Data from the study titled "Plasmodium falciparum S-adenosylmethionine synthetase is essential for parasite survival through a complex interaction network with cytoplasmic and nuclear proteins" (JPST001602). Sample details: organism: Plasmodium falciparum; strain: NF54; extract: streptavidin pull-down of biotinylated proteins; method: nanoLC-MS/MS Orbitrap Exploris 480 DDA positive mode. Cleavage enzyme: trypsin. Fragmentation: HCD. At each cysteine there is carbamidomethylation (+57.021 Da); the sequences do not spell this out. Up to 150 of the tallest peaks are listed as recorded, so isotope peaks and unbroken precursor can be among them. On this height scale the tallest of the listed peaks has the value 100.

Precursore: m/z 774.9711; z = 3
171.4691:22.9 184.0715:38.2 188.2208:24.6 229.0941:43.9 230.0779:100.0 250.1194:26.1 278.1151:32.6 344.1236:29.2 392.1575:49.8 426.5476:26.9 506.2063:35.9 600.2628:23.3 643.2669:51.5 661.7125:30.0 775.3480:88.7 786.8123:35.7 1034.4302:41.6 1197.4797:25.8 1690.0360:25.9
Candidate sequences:
- NDNYNNYNNYNNYHDEDK (fairly confident)
PTMs: none
Precursor mass error: +3.0 ppm
Explained intensity: 58%
Cleavages seen: 6 of 17
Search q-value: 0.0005
Precursor neutral mass: 2321.891 Da
Order not fixed by the main ion series: N1-D2, Y4-N9, N11-Y13, D15-K18
Annotated peaks:
229.0941: internal NN
230.0779: b2
250.1194: internal NY-CO
278.1151: internal NY
344.1236: b3
392.1575: internal NYN
506.2063: y4
643.2669: y5
1034.4302: y8
1197.4797: y9